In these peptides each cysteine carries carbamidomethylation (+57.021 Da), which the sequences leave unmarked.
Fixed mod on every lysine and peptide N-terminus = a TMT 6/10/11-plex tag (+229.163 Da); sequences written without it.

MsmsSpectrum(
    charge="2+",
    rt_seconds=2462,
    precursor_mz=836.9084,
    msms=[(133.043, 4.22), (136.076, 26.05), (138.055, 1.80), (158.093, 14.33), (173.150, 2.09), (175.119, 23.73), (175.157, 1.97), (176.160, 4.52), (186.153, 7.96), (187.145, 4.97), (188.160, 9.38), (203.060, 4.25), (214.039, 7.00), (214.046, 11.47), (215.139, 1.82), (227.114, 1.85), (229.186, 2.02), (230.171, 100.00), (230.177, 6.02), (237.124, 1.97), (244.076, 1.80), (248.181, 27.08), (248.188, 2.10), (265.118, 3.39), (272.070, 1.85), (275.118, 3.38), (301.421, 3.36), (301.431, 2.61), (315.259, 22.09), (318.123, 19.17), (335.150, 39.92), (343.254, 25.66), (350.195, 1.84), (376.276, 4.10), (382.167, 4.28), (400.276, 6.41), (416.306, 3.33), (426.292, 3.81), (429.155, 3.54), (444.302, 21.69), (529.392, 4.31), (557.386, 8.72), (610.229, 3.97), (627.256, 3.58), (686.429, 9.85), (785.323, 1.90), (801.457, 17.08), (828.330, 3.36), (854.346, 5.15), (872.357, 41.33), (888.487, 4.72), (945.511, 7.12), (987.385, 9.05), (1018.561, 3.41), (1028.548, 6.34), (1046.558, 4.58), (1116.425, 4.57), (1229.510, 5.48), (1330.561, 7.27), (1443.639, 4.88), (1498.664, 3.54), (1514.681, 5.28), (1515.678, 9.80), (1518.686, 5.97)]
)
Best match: LTLEDSGTYECR, 0.99
Mods: only the fixed ones; Elemental formula: C67[13C]4H114N17[15N]O26S; Monoisotopic mass: 1671.7977 Da; Bond coverage: 10 of 11; Source protein: Neuroplastin (Nptn, P97300); Position in protein: 106-117; Protein's organism: Mus musculus; Order taken from the database: Y9-E10
Peak labels: 133.043: immonium C(cam); 136.076: immonium Y; 158.093: y1-NH3; 175.119: y1; 187.145: int(TL-CO); 215.139: int(TL); 230.171: tag ion; 237.124: int(TY-CO); 265.118: int(TY); 315.259: a1; 318.123: y2-NH3; 335.150: y2; 343.254: b1; 416.306: a2; 426.292: b2-H2O; 444.302: b2; 529.392: a3; 557.386: b3; 610.229: y4-NH3; 627.256: y4; 686.429: b4; 785.323: y6; 801.457: b5; 854.346: y7-H2O; 872.357: y7; 888.487: b6; 945.511: b7; 987.385: y8; 1018.561: a8; 1028.548: b8-H2O; 1046.558: b8; 1116.425: y9; 1229.510: y10; 1330.561: y11

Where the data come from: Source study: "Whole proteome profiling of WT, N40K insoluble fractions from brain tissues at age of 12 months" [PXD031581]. Source organism: Mus musculus. Recorded for this sample: run type: fraction series; material: hippocampus; time: 12 months of age; extract: RIPA-insoluble fraction (8 M urea, 2% SDS); tmt mix: wild type and N40K transgenic; fraction: 36. The digestion used trypsin. Mass spectrometer: Q Exactive HF. Fragmentation method: HCD.